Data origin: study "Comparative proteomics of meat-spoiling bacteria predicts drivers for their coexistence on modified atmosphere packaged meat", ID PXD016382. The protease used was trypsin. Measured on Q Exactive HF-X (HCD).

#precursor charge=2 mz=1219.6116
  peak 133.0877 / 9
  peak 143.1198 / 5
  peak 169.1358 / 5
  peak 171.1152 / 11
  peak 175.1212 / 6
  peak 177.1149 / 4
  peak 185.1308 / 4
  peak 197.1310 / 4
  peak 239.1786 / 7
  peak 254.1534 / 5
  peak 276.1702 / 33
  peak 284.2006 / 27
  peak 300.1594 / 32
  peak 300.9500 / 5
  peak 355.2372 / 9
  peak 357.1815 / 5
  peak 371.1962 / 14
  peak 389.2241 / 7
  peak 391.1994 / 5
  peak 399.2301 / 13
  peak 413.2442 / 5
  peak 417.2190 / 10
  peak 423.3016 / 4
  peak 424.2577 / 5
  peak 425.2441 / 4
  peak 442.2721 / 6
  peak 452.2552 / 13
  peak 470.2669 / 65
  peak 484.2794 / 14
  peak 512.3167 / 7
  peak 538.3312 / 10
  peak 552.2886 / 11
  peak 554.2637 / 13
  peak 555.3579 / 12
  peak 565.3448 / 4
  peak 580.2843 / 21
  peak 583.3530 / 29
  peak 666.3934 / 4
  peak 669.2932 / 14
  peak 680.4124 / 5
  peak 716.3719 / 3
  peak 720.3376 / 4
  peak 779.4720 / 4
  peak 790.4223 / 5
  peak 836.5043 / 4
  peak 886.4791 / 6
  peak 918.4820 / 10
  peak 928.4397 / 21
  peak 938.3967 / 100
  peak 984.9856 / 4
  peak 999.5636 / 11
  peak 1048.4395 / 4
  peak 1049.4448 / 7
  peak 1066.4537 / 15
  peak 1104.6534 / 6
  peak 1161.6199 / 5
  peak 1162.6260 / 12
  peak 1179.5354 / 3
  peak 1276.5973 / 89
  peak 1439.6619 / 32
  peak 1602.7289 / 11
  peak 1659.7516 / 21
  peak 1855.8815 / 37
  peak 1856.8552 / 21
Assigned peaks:
ion	m/z
y1 +R	175.1212
y2 +T	276.1702
y3 +D	391.1994
y4 +Y	554.2637
y5 +D	669.2932
y8 +PGD	938.3967
y9 +Q	1066.4537
y10 +I	1179.5354
y11 +P	1276.5973
y12 +Y	1439.6619
y12++	720.3376
y13 +Y	1602.7289
y14 +G	1659.7516
y16 +PV	1855.8815
y16++	928.4397
y17++ +L	984.9856
b2 +AV	171.1152
b3 +I	284.2006
b4 +A	355.2372
b5 +D	470.2669
b6 +L	583.3530
b7 +P	680.4124
b8 +V	779.4720
b9 +G	836.5043
b10 +Y	999.5636
b11 +Y	1162.6260
y9-H2O	1048.4395
b5-H2O	452.2552
b6-H2O	565.3448
a2	143.1198
a5	442.2721
a6	555.3579
internal PV-CO	169.1358
internal IA	185.1308
internal PV	197.1310
internal PVG	254.1534
internal IAD	300.1594
internal VIAD	399.2301
internal IADL	413.2442
internal PVGY	417.2190
internal DLPV	425.2441
internal PVGYY	580.2843
Proposed peptide: AVIADLPVGYYPIQPGDDYDTR - high
Modified residues: none; Calculated mass: 2437.1802 Da; Precursor mass error: +11.7 ppm; Intensity explained: 81%; Bond coverage: 18 of 21; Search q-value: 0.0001; Neutral mass: 2437.209 Da; Residues the ladder does not order: A1-V2, P15-D17